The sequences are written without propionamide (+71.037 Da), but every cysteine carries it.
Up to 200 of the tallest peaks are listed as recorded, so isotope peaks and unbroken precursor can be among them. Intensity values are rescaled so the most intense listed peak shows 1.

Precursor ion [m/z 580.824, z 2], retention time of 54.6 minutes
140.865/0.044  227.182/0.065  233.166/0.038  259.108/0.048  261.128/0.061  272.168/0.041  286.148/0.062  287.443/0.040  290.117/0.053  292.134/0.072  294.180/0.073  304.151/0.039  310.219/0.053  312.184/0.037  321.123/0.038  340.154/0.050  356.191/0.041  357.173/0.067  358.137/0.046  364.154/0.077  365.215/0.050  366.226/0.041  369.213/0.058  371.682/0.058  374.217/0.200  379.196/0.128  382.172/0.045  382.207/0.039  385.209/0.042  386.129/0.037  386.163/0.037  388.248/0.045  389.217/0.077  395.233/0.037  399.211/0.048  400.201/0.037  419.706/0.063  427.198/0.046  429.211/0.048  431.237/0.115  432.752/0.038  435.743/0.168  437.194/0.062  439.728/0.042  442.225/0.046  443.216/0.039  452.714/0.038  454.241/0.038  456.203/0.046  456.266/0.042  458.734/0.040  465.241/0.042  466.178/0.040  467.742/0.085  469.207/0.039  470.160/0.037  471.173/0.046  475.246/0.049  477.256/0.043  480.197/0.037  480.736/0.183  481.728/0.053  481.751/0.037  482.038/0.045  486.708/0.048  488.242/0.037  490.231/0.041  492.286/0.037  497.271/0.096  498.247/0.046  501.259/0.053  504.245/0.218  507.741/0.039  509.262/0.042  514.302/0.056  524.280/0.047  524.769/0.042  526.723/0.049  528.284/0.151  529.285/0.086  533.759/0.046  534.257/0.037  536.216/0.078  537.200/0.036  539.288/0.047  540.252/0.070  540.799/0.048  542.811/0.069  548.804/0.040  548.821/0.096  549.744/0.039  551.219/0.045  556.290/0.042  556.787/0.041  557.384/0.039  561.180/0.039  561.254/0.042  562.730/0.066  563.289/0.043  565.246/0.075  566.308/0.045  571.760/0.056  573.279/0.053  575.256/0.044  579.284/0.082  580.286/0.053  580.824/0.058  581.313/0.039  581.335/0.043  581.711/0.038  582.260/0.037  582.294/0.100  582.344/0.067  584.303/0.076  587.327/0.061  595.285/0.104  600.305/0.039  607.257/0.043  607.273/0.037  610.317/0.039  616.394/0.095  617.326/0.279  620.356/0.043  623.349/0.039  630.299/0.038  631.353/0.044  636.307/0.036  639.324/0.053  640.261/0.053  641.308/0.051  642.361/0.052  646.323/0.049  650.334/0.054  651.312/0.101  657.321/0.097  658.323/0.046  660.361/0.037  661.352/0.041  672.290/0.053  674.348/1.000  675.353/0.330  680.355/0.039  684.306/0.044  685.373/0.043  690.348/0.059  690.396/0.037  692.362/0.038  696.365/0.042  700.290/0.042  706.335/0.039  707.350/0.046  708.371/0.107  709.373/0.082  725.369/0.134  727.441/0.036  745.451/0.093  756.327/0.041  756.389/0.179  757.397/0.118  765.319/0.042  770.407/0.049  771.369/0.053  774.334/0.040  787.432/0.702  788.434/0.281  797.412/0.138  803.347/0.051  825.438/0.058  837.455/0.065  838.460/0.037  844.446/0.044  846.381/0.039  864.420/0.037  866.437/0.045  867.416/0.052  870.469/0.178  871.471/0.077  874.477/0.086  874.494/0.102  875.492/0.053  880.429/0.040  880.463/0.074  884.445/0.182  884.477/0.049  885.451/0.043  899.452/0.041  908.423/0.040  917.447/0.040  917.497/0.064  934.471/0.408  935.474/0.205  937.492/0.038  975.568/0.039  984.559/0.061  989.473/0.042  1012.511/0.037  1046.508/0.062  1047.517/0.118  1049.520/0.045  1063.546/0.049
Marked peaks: y4 at 389.217; y5 at 504.245; y6 at 617.326; y7 at 674.348; y8 at 787.432; y9 at 934.471; y9²⁺ at 467.742; y10²⁺ at 524.280; b3 at 374.217; y6-NH3 at 600.305; y7-NH3 at 657.321; y8-NH3 at 770.407; y8-H2O²⁺ at 385.209; y9-CH4SO at 870.469; y9-NH3 at 917.447; y9-CH4SO²⁺ at 435.743; y9-H2O²⁺ at 458.734; precursor-CH4SO²⁺ at 548.821; precursor²⁺ at 580.824; internal DNAG at 358.137; internal LM(ox)LG at 431.237; y7-NH3 iso1 at 658.323; y7 iso1 at 675.353; y8 iso1 at 788.434; y9-CH4SO iso1 at 871.471; y9 iso1 at 935.474
Match: LLM(ox)LGLDNAGK
Confidence: 99%
Alternative assignments: -
Mods: oxidation on M3 | Theoretical neutral mass: 1159.6271 Da | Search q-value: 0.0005 | Protein match: ADP-ribosylation factor-like protein 2 (ARL2, P36404) | Residues: 19-29 | Order not fixed by the main ion series: N8-K11

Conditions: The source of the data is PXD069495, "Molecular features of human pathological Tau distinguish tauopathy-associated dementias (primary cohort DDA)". The origin of the sample is Homo sapiens. Recorded for this sample: material: cerebral cortex; clinical group: chronic traumatic encephalopathy; extract: sarkosyl-insoluble fraction. The protease here was trypsin. Tandem mass spectra were obtained on timsTOF Pro.